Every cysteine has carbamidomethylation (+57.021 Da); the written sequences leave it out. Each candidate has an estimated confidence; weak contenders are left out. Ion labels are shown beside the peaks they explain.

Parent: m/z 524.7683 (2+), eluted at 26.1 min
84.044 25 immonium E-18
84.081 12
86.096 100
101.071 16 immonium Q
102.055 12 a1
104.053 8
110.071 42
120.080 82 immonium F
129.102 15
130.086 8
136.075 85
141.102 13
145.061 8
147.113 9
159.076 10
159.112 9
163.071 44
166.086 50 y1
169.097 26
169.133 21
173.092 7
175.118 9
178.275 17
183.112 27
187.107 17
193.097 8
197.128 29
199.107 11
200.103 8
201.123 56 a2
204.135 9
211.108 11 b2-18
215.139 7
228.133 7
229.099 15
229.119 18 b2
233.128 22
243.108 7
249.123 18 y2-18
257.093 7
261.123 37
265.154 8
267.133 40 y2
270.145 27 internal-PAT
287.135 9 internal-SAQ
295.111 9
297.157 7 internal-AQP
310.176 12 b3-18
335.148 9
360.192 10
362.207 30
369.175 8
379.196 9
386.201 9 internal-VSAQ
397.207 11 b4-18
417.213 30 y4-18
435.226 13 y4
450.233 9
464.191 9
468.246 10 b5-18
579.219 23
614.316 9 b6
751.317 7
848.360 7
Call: EVVSAQPATF
P(correct): 80%
Observed mass: 1047.522 Da

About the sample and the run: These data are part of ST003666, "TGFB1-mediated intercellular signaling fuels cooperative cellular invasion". organism=Homo sapiens. The study asks how leader and follower cell subpopulations, isolated from a collectively invading cancer cell population by image-guided selection (SaGA), communicate during cooperative invasion. Conditioned media from the two subpopulations were compared by label-free proteomics to define differences in their secreted proteins. Recorded for this sample: material: conditioned medium; strain: leader subpopulation. enzyme=trypsin. The spectra come from Thermo Orbitrap Fusion Lumos Tribrid, and fragmentation was by HCD.